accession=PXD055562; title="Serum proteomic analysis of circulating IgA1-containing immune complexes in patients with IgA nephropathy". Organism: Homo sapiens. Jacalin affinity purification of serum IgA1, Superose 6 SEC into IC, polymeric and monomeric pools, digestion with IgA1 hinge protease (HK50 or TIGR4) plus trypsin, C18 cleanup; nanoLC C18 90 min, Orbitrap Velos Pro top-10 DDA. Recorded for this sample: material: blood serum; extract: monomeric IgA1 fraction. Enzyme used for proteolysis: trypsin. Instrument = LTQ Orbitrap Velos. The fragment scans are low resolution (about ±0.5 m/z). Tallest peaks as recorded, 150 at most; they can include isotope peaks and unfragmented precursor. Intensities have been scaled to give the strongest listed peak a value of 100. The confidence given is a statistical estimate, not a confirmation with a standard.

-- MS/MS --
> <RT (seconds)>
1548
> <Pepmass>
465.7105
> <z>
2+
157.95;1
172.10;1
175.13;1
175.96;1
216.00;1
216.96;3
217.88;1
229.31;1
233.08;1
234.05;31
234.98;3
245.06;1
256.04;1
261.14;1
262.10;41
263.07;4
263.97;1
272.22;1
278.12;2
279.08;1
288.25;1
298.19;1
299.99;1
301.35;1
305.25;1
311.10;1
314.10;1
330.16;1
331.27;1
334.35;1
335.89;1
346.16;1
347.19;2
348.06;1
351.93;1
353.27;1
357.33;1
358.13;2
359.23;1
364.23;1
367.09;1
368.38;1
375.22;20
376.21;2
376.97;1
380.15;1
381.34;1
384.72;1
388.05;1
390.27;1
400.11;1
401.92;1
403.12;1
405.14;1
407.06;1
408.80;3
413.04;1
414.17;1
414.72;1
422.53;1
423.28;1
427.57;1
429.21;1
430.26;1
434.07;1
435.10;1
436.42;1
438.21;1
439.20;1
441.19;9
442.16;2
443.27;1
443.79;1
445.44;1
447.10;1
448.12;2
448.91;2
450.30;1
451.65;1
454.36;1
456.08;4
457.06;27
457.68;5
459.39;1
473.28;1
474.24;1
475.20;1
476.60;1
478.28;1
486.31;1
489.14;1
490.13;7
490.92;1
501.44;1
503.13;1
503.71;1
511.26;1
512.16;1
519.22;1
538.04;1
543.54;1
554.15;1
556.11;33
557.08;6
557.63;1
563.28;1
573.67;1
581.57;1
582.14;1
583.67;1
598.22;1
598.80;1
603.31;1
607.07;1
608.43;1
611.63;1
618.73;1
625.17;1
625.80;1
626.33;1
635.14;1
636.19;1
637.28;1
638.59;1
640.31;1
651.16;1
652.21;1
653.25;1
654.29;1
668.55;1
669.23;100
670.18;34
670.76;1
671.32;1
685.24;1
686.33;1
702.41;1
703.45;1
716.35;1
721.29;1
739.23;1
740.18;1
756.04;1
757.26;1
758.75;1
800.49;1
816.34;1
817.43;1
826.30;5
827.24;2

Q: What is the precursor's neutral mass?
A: With 1.00728 as the proton mass, (m/z − 1.00728) × 2 = 929.406 Da.

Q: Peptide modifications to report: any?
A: Yes, it has oxidation on M2.

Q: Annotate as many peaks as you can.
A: y4 at 556.11, y6^2 at 408.80, b3 at 375.22, b3-17 at 358.13, a2 at 234.05, y2 or b2 at 262.10, y5 or b5 at 669.23, b3-17 isotope at 359.23, y4 isotope at 557.08

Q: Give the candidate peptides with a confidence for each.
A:
- NM[+15.9949]IYMSR - 0.95